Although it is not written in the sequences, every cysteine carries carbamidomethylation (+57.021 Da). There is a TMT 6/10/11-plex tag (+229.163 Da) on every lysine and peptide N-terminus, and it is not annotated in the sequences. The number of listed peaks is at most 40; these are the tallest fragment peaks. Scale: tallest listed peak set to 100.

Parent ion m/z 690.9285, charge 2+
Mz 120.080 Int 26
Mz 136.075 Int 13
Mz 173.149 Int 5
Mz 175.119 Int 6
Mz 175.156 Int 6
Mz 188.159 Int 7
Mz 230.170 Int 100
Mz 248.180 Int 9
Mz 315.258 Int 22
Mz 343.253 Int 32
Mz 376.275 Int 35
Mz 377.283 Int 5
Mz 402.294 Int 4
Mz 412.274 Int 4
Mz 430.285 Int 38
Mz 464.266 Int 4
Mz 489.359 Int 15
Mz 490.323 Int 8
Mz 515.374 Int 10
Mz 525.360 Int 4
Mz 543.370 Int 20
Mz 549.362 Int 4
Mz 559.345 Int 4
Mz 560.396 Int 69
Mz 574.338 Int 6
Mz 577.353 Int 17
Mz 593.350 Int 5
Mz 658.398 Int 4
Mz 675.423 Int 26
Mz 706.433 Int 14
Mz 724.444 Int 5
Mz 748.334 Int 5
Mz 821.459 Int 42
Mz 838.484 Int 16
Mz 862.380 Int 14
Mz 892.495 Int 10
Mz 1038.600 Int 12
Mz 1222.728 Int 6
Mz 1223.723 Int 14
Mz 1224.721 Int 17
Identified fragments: y1 at 376.275, y2 at 489.359, y3 at 560.396, y4 at 675.423, y5 at 838.484, y7 at 1038.600, b1 at 343.253, b2 at 430.285, b3 at 543.370, b4 at 706.433, b5 at 821.459, b6 at 892.495, y4-NH3 at 658.398, b2-H2O at 412.274, b3-H2O at 525.360, a1 at 315.258, a2 at 402.294, a3 at 515.374, immonium Y at 136.075, cleaved tag at 230.170
Match: LSIYN(deam)ALK
Reliability: 0.99
Mods: deamidation on N5; Calculated monoisotopic mass: 1379.8430 Da; Mass error: -0.4 ppm; Matched intensity: 74%; Backbone bonds with an ion: 7 of 7; From protein: Plectin (PLEC, Q15149); Protein's organism: Homo sapiens; Precursor neutral mass: 1379.842 Da

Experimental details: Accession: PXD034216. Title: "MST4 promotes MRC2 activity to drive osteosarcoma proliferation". Sample organism: Homo sapiens. Conditions of this sample: strain: SaOS-2; material: osteosarcoma cells; tmt mix: MST4 overexpression and empty vector control, three replicates each. Digestion was done with trypsin. Mass spectrometer: Orbitrap Fusion. Fragmentation method: HCD.